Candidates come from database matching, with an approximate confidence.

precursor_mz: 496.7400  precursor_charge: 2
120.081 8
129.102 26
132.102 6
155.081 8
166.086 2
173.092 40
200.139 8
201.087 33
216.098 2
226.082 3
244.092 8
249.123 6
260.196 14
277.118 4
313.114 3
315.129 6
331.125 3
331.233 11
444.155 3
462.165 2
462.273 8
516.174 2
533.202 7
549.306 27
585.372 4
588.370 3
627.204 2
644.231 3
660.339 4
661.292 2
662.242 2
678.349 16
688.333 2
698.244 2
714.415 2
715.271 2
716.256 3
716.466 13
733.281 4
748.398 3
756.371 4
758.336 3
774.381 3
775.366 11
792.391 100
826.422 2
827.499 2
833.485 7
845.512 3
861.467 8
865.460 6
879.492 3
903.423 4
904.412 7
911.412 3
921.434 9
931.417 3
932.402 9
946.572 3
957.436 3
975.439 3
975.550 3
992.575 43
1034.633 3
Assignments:
* 132.102 = y1
* 173.092 = a2
* 200.139 = internal AK
* 201.087 = b2
* 216.098 = internal EN-CO
* 226.082 = internal EN-H2O
* 244.092 = internal EN
* 260.196 = y2
* 313.114 = internal NES-H2O
* 315.129 = b3
* 331.125 = internal NES
* 331.233 = y3
* 462.165 = internal NESM
* 462.273 = y4
* 549.306 = y5
* 644.231 = b6-H2O
* 660.339 = y6-H2O
* 662.242 = b6
* 678.349 = y6
* 715.271 = b7-H2O
* 716.256 = b7-NH3
* 733.281 = b7
* 774.381 = y7-H2O
* 775.366 = y7-NH3
* 792.391 = y7
* 903.423 = y8-H2O
* 904.412 = y8-NH3
* 921.434 = y8
Proposed peptide: AENESMAKI - high
Share of listed intensity explained: 62% | Cleavages seen: 8 of 8

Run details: Sample source (organism): Homo sapiens. Cells lysed, HLA-I complexes immunoprecipitated with W6/32, peptides acid-eluted, RP-HPLC fractionated (odd/even pools without beta2-microglobulin), label-free LC-MS/MS on Orbitrap Fusion Lumos with de novo sequencing. Experimental condition: strain: C8166; material: T cell line cells; treatment: uninfected; extract: HLA class I-bound peptides (W6/32 immunoprecipitation). A protease was not used on the sample before the peptides were measured. Measurements were performed with Orbitrap Fusion Lumos as the instrument.